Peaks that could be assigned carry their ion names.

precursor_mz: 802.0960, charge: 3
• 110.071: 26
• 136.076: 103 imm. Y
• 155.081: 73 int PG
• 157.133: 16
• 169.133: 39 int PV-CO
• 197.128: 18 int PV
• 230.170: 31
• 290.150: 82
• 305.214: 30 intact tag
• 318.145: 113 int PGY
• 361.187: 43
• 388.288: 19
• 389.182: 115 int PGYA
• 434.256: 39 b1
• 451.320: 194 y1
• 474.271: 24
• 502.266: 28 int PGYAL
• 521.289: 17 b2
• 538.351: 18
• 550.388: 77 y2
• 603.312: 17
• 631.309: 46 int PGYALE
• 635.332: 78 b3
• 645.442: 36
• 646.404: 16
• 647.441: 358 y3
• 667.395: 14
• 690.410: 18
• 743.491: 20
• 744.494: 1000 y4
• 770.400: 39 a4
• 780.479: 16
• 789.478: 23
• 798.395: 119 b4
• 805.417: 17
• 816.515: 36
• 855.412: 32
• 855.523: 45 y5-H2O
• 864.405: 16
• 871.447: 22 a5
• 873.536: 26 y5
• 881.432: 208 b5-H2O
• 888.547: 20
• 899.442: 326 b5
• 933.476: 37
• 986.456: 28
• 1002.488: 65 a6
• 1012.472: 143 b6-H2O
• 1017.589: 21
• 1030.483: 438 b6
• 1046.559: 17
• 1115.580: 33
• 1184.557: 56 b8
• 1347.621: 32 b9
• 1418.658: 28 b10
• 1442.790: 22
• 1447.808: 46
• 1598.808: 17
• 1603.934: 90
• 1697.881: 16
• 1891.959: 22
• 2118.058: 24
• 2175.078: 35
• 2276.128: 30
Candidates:
1. [TMTpro]-ESNYTMPGYALEPPVK[TMTpro] | 99%
PTMs: a TMTpro tag on the N-terminus and a TMTpro tag on K16
Molecular formula: C97[13C]14H172N20[15N]4O32S
Precursor error: +0.8 ppm
Share of listed intensity explained: 80%
Cleavages seen: 14 of 15
Taxon: Rattus norvegicus
Precursor neutral mass: 2403.266 Da

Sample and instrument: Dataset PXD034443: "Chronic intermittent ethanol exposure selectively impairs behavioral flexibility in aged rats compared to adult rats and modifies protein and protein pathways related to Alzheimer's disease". Sample species: Rattus norvegicus. Experimental condition: material: hippocampus; time: young adult (8 weeks old at start); tmt mix: ethanol gavage and water gavage rats; fraction: 24. Enzyme: trypsin. Which instrument? Q Exactive HF.